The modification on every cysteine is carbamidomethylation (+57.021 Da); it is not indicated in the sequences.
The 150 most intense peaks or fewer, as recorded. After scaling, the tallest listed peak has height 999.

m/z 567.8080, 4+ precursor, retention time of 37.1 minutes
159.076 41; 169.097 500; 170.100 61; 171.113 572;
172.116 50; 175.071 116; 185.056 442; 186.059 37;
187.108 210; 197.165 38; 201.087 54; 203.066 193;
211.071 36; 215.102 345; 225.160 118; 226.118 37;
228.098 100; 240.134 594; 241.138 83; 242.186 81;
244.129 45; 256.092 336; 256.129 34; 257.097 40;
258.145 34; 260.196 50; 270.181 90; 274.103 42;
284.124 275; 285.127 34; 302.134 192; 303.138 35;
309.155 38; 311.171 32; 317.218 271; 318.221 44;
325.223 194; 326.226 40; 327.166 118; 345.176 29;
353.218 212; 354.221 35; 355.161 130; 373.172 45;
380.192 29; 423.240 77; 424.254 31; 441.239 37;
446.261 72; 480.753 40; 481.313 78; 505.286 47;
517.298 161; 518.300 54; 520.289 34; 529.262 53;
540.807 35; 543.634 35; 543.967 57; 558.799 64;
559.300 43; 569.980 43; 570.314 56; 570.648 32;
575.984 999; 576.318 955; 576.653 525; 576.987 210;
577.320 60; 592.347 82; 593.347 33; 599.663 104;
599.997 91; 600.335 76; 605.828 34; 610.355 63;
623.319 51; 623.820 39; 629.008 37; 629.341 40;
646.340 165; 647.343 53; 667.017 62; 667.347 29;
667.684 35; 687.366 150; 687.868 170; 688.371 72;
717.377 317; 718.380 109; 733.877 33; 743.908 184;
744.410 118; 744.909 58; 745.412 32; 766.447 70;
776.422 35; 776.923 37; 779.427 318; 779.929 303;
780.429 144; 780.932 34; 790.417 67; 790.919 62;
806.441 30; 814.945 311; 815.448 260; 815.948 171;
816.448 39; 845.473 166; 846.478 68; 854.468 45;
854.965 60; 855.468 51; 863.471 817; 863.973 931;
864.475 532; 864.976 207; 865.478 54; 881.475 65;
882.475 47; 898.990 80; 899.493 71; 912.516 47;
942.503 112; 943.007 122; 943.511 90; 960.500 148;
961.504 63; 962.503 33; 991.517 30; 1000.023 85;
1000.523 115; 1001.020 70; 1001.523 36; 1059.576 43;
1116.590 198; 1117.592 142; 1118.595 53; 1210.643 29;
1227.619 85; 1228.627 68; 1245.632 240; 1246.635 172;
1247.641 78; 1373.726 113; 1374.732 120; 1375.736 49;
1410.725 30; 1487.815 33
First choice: GLVDSAPAALKEGVDKAEAEGLK
Confidence: 99%
Mods: none; Mass error: +0.9 ppm; Explained intensity: 90%; Bond coverage: 20 of 22; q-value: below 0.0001; Precursor neutral mass: 2267.203 Da
Fragment annotation: y_2 +LK at 260.196; y_3 +G at 317.218; y_4 +E at 446.261; y_5 +A at 517.298; y_6 +E at 646.340; y_7 +A at 717.377; y_8 +K at 845.473; y_8++ at 423.240; y_9 +D at 960.500; y_9++ at 480.753; y_10 +V at 1059.576; y_11 +G at 1116.590; y_11++ at 558.799; y_12 +E at 1245.632; y_12++ at 623.319; y_13 +K at 1373.726; y_13++ at 687.366; y_14++ +L at 743.908; y_15++ +A at 779.427; y_16++ +A at 814.945; y_16+++ at 543.634; y_17++ +P at 863.471; y_17+++ at 575.984; y_18++ +A at 898.990; y_18+++ at 599.663; y_19++ +S at 942.503; y_20++ +D at 1000.023; y_20+++ at 667.017; b_2 +GL at 171.113; b_3 +V at 270.181; b_16++ at 776.422; y_12-H2O at 1227.619; y_17-H2O++ at 854.468; y_17-NH3++ at 854.965; a_3 at 242.186; internal SA at 159.076; internal AP at 169.097; internal DS-CO at 175.071; internal DS-H2O at 185.056; internal VD-CO at 187.108; internal AE at 201.087; internal DS at 203.066; internal VD at 215.102; internal APA at 240.134; internal DK at 244.129; internal DSA-H2O at 256.092; internal SAP at 256.129; internal KE at 258.145; internal DSA at 274.103; internal VDS-H2O at 284.124; internal VDS at 302.134; internal APAA at 311.171; internal SAPA at 327.166; internal PAAL at 353.218; internal VDSA at 373.172; internal PAALK at 481.313; internal PAALKE at 610.355; internal AP isotope at 170.100; b_2 isotope at 172.116; internal DS-H2O isotope at 186.059; internal APA isotope at 241.138; internal DSA-H2O isotope at 257.097; internal VDS-H2O isotope at 285.127; internal VDS isotope at 303.138; y_3 isotope at 318.221; internal PAAL isotope at 354.221; y_5 isotope at 518.300; y_16+++ isotope at 543.967; y_11++ isotope at 559.300; y_17+++ isotope at 576.318; y_17+++ 2nd isotope at 576.653; y_17+++ 3rd isotope at 576.987; y_18+++ isotope at 599.997; y_18+++ 2nd isotope at 600.335; y_12++ isotope at 623.820; y_6 isotope at 647.343; y_20+++ isotope at 667.347; y_20+++ 2nd isotope at 667.684; y_13++ isotope at 687.868; y_13++ 2nd isotope at 688.371; y_7 isotope at 718.380; y_14++ isotope at 744.410; y_14++ 2nd isotope at 744.909; y_14++ 3rd isotope at 745.412; b_16++ isotope at 776.923; y_15++ isotope at 779.929; y_15++ 2nd isotope at 780.429; y_15++ 3rd isotope at 780.932; y_16++ isotope at 815.448; y_16++ 2nd isotope at 815.948; y_16++ 3rd isotope at 816.448; y_8 isotope at 846.478; y_17-NH3++ isotope at 855.468; y_17++ isotope at 863.973; y_17++ 2nd isotope at 864.475; y_17++ 3rd isotope at 864.976; y_18++ isotope at 899.493; y_19++ isotope at 943.007; y_19++ 2nd isotope at 943.511; y_9 isotope at 961.504; y_9 2nd isotope at 962.503; y_20++ isotope at 1000.523; y_20++ 2nd isotope at 1001.020; y_20++ 3rd isotope at 1001.523; y_11 isotope at 1117.592; y_11 2nd isotope at 1118.595; y_12-H2O isotope at 1228.627; y_12 isotope at 1246.635; y_12 2nd isotope at 1247.641; y_13 isotope at 1374.732; y_13 2nd isotope at 1375.736

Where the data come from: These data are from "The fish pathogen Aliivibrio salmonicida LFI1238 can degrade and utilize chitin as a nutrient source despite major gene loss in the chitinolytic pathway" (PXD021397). Sample: Aliivibrio salmonicida LFI1238. Sample details: strain: LFI1238; medium: minimal medium with 1% beta-chitin as sole carbon source; time: mid-exponential phase. The peptides come from proteins digested with trypsin. Peptides were fragmented with HCD and the spectra were recorded on Q Exactive.